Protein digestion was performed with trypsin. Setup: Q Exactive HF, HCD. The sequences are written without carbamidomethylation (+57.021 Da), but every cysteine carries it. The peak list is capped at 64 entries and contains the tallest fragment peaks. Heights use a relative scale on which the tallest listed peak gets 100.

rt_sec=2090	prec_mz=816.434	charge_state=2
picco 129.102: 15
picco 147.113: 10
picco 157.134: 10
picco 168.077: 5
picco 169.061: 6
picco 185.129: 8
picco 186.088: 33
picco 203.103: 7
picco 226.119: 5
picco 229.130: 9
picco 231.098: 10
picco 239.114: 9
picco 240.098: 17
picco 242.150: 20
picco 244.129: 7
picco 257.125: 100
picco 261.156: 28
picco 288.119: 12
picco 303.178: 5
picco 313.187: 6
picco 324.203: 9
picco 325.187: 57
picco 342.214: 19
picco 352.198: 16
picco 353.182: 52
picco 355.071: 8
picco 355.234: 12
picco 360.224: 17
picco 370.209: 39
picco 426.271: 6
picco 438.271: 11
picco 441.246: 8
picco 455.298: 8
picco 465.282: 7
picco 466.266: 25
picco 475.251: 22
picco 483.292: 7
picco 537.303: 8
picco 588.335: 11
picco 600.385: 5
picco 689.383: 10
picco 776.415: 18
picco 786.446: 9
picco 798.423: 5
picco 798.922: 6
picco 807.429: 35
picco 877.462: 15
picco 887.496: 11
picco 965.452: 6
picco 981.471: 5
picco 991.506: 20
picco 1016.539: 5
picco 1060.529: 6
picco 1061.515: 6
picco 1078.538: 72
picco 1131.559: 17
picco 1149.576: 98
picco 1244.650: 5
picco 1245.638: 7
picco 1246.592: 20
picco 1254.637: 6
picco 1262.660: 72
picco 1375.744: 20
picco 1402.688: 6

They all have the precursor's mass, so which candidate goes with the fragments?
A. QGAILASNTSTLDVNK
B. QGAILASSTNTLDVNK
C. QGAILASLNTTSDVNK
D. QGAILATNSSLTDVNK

A, namely QGAILASNTSTLDVNK. Counting the matched b and y ions gives 17 for A, 15 for B, 13 for C and 14 for D.

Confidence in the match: confident, 99%
Peak labels: 257.125 [b3]; 1149.576 [y11]; 1262.660 [y12]; 1078.538 [y10]; 353.182 [b4-NH3]; 370.209 [b4]; 807.429 [precursor-H2O++]; 186.088 [b2]; 261.156 [y2]; 466.266 [b5-NH3]; 475.251 [y4]; 991.506 [y9]; 242.150 [internal-GAI]; 1375.744 [y13]; 342.214 [y3-H2O]; 776.415 [y7]; 1131.559 [y11-H2O]; 240.098 [b3-NH3]; 360.224 [y3]; 352.198 [b4-H2O]; 129.102 [y1-H2O]; 877.462 [y8]; 355.234 [internal-GAIL]; 588.335 [y5]; 157.134 [internal-AI-CO]; 147.113 [y1]; 689.383 [y6]; 239.114 [b3-H2O]; 229.130 [a3]; 537.303 [b6-NH3]; 185.129 [internal-AI]; 455.298 [a5]; 483.292 [b5]; 1245.638 [y12-NH3]; 465.282 [b5-H2O]; 244.129 [y2-NH3]; 1254.637 [b13-H2O]; 169.061 [b2-NH3]; 1061.515 [y10-NH3]; 1060.529 [y10-H2O]; 168.077 [b2-H2O]; 1244.650 [y12-H2O]